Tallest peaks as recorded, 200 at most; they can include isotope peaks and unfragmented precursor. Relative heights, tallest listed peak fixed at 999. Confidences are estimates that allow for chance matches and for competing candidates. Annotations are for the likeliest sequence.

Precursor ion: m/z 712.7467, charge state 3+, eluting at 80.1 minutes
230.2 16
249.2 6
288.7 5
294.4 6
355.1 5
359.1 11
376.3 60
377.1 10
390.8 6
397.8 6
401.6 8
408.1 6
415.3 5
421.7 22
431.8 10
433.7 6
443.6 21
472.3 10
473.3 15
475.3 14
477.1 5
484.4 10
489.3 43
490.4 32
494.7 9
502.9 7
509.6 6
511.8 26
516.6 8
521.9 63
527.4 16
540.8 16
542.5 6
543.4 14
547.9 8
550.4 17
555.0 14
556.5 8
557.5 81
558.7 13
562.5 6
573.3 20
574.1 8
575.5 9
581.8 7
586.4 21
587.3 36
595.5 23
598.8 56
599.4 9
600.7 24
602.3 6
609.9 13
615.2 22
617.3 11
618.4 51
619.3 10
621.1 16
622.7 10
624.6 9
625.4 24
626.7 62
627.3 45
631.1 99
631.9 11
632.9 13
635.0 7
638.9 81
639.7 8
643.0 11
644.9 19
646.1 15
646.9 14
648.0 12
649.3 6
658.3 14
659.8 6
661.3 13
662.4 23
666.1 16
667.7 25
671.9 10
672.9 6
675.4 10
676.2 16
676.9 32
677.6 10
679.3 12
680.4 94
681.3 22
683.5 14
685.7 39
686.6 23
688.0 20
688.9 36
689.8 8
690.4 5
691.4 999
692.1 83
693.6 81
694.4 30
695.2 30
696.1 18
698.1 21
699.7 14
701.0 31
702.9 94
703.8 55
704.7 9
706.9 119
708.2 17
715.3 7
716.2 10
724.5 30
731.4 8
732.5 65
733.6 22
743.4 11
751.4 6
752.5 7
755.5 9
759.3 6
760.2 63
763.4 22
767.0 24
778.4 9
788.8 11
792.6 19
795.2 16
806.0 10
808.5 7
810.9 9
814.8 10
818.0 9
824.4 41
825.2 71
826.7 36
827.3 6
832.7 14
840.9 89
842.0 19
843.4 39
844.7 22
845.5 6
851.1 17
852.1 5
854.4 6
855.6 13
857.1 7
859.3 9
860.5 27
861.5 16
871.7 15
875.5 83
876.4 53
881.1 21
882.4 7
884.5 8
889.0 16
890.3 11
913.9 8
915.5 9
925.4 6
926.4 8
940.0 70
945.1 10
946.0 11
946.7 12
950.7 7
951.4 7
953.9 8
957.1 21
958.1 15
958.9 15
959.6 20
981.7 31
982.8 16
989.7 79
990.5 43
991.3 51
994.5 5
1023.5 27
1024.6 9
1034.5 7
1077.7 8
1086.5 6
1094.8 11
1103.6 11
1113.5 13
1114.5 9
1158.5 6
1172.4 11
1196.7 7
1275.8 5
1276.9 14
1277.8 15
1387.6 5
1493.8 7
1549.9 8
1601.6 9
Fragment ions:
y1 376.3
y2 489.3
y3 618.4
y4 732.5
y5 860.5
y6 1023.5
b1 587.3
b5 2+ 521.9
b6 2+ 557.5
b7 2+ 638.9
b8 2+ 702.9
b10 2+ 824.4
b11 2+ 881.1
p-H2O 3+ 706.9
y1 iso1 377.1
y3 iso1 619.3
y4 iso1 733.6
y5 iso1 861.5
y6 iso1 1024.6
Call: [+229.1629]-K[+229.1629]PTQEAYQNELK[+229.1629], firm
Elemental formula: C87[13C]12H161N20[15N]3O28
Theoretical neutral mass: 2135.2195 Da
Precursor mass error: -0.6 ppm
Backbone bonds with an ion: 8 of 11
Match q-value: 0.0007
From protein: FYVE, RhoGEF and PH domain-containing protein 6 (FGD6, Q6ZV73)
Taxon: Homo sapiens
Neutral mass: 2135.218 Da

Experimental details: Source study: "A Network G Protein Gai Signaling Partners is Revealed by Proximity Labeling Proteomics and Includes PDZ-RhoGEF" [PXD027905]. Species of origin: Homo sapiens. The digesting enzyme was trypsin. Instrument = Orbitrap Fusion; fragmentation = CID. Fragments were measured at unit resolution, so match them within 0.5 m/z.